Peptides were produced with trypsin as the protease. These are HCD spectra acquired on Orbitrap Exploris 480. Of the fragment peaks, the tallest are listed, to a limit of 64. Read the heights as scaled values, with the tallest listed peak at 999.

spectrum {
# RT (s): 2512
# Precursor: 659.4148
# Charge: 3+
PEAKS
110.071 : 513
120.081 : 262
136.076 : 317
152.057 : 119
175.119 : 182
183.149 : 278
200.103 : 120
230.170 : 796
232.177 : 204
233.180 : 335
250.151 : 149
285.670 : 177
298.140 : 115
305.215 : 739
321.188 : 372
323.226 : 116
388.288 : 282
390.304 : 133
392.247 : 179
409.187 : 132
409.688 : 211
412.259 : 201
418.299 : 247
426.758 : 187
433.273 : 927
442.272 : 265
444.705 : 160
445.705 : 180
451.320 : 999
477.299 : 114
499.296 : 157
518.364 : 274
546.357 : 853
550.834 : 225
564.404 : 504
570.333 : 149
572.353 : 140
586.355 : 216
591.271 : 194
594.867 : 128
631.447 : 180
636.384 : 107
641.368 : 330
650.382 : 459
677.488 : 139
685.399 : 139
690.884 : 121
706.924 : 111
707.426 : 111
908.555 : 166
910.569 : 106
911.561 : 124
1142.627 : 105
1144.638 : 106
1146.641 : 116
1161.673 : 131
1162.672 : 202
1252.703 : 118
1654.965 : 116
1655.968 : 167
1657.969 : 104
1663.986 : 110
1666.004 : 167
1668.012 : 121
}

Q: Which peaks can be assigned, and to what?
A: 451.320 y(1)+; 564.404 y(2)+; 677.488 y(3)+; 392.247 b(1)+; 477.299 b(3)++; 550.834 b(4)++; 586.355 b(5)++; 650.382 b(6)++; 706.924 b(7)++; 120.081 imm. F; 305.215 tag ion; 707.426 b(7)++ M+1

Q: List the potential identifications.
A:
1. (+304.21)-SK(+304.21)EFAQIIK(+304.21) | 99%